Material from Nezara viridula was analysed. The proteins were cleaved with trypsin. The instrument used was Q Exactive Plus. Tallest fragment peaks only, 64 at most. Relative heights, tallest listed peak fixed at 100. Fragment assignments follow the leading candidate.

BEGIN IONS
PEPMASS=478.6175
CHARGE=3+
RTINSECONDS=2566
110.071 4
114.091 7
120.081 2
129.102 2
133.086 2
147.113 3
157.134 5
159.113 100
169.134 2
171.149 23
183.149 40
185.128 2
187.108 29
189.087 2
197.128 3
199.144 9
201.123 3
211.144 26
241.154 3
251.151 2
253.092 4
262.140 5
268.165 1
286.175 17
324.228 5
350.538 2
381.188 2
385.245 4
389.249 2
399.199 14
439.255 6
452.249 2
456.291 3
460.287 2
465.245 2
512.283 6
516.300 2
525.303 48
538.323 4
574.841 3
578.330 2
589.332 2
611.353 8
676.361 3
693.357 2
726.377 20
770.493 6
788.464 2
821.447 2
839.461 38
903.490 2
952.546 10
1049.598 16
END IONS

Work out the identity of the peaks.
a2: 159.113
y9++: 525.303
int(PI-CO): 183.149
y7: 839.461
b2: 187.108
int(PI): 211.144
int(VV-CO): 171.149
y6: 726.377
b3: 286.175
y9: 1049.598
y3: 399.199
y8: 952.546
int(VV): 199.144
y5: 611.353
y4: 512.283
int(PIID): 439.255
int(PII): 324.228
y2: 262.140
int(HD): 253.092
int(PIIDV): 538.323
b4: 385.245
imm. H: 110.071
y10++: 574.841
int(VP): 197.128
y1: 147.113
int(VP-CO): 169.134
y7-H2O: 821.447
int(IH): 251.151
y3-H2O: 381.188
y9-H2O++: 516.300
int(DVIH): 465.245
y1-H2O: 129.102
b3-H2O: 268.165

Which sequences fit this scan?
SVVVPIIDVIHDK - 99%

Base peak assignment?
m/z 159.113 is assigned as a2, that is, the first 2 residues (SV), charge 1+, minus CO.

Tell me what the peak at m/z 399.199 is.
The ion observed at m/z 399.199 is y3. It represents the last 3 residues (HDK), charge 1+.